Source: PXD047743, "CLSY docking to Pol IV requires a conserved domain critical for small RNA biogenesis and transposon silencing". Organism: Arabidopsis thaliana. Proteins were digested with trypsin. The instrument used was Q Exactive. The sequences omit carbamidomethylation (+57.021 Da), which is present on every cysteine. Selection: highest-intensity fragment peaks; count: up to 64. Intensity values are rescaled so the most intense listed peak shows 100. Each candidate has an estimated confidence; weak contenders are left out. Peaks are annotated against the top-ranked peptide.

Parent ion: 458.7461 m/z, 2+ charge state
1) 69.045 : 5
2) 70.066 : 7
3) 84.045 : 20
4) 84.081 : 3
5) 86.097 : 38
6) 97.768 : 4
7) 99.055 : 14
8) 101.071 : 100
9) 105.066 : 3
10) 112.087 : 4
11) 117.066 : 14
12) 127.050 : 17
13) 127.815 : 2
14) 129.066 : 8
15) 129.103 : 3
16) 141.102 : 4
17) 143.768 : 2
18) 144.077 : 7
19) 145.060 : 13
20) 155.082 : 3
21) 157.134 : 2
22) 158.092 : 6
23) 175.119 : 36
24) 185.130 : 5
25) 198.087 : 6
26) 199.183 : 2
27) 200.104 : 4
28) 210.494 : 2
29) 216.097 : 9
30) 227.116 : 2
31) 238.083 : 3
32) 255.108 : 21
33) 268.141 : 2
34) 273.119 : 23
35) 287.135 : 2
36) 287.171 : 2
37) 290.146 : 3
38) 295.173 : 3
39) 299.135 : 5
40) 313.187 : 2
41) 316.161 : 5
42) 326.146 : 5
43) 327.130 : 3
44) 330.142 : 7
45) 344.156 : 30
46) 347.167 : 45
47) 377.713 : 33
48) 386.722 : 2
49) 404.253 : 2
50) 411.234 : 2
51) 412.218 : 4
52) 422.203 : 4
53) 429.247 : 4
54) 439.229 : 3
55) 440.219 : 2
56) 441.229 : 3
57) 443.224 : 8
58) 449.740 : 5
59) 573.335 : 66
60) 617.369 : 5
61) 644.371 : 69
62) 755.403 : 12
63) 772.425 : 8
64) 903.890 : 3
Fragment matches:
84.045: imm. Q-NH3
86.097: imm. L/I
101.071: imm. Q
112.087: imm. R-NH3
117.066: a2
127.050: b2-H2O
145.060: b2
157.134: internal AI-CO
158.092: y1-NH3
175.119: y1
185.130: internal AI
198.087: internal SQ-H2O
200.104: internal QA
216.097: internal SQ
255.108: b3-H2O
273.119: b3
287.135: internal SQA
287.171: y5 2+
290.146: y2
313.187: internal QAI
316.161: a4
326.146: b4-H2O
327.130: b4-NH3
330.142: y3-NH3
344.156: b4
347.167: y3
377.713: y7-H2O 2+
386.722: y7 2+
439.229: b5-H2O
443.224: y4-NH3
449.740: prec-H2O 2+
573.335: y5
644.371: y6
755.403: y7-NH3
772.425: y7
Match: GSQAILGDR
ID confidence: 0.99
Calculated monoisotopic mass: 915.4774 Da
Error: +0.3 ppm
Share of listed intensity explained: 85%
Observed mass: 915.478 Da